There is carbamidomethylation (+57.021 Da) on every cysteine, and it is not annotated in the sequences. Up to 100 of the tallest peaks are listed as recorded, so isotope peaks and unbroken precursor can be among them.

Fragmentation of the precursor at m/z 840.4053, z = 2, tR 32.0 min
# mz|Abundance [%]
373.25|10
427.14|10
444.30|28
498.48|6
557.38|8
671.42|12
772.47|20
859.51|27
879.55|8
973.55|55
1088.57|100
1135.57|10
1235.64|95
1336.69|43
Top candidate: NDNTFDNSTNIAVVR
P(correct): 99%
PTMs: none
Mass error: +3.0 ppm
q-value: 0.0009
From protein: Uncharacterized methyltransferase At2g41040, chloroplastic (At2g41040, Q0WPT7)
Species: Arabidopsis thaliana
Precursor neutral mass: 1678.796 Da
Residues the ladder does not order: N1-N3, V13-R15
Interpreted peaks:
m/z 373.25: y3
m/z 444.30: y4
m/z 557.38: y5
m/z 671.42: y6
m/z 772.47: y7
m/z 859.51: y8
m/z 973.55: y9
m/z 1088.57: y10
m/z 1235.64: y11
m/z 1336.69: y12

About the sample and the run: Sample: Arabidopsis thaliana. Sample conditions: strain: Col-0; time: 2.5 weeks growth; medium: soil, 16 hour photoperiod. The proteins underwent trypsin digestion. Analysis was carried out on Q Exactive.